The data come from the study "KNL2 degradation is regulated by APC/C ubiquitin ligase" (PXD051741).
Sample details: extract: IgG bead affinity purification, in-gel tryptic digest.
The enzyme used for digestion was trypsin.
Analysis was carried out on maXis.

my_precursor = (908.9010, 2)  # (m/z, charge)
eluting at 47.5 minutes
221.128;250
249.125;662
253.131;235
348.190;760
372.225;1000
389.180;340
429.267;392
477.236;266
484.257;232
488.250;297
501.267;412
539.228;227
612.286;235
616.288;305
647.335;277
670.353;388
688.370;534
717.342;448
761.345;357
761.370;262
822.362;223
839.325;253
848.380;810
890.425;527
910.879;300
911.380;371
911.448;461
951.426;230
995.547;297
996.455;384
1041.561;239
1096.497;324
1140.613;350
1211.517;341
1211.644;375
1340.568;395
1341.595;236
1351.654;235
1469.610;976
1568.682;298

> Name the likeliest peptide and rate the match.
TFVEEDTFMTDEPGAK
Assignment confidence: 99%

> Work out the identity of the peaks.
* 372.23 = y4
* 501.27 = y5
* 616.29 = y6
* 717.34 = y7
* 848.38 = y8
* 1096.50 = y10
* 1211.52 = y11
* 1340.57 = y12
* 1469.61 = y13
* 1568.68 = y14
* 249.13 = b2
* 348.19 = b3
* 477.24 = b4
* 822.36 = b7
* 221.13 = a2